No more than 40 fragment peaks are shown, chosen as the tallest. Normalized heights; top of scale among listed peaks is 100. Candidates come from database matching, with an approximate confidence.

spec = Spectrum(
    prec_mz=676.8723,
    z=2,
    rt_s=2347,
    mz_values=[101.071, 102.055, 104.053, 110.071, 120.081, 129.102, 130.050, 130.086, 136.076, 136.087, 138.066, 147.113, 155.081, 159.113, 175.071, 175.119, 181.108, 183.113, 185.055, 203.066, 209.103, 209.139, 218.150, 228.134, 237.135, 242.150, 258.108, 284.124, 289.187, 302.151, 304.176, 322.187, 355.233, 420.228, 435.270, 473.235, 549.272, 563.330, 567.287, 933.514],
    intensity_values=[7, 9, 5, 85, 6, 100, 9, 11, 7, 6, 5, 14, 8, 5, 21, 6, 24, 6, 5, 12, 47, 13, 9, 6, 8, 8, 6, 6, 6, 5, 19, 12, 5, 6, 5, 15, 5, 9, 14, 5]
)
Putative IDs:
- HALLQIQEMAAK - 99%
PTMs: none
Formula: C59H101N17O17S
Intensity explained: 71%
Cleavages seen: 9 of 11
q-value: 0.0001
From protein: PFL-like enzyme TdcE (tdcE, P42632)
Residues: 233-244
Order not shown by the fragments: H1-A2, I6-Q7
Interpreted peaks: 101.071 immonium Q, 102.055 immonium E, 104.053 immonium M, 110.071 immonium H, 129.102 y1-H2O, 130.086 y1-NH3, 147.113 y1, 181.108 a2, 209.103 b2, 218.150 y2, 242.150 int LQ, 258.108 int QE, 289.187 y3, 304.176 b3-H2O, 322.187 b3, 355.233 int LLQ, 420.228 y4, 435.270 b4, 549.272 y5, 563.330 b5, 933.514 b8

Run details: Species of origin: Escherichia coli. Digestion: trypsin. Note that the data were acquired on Q Exactive with HCD fragmentation.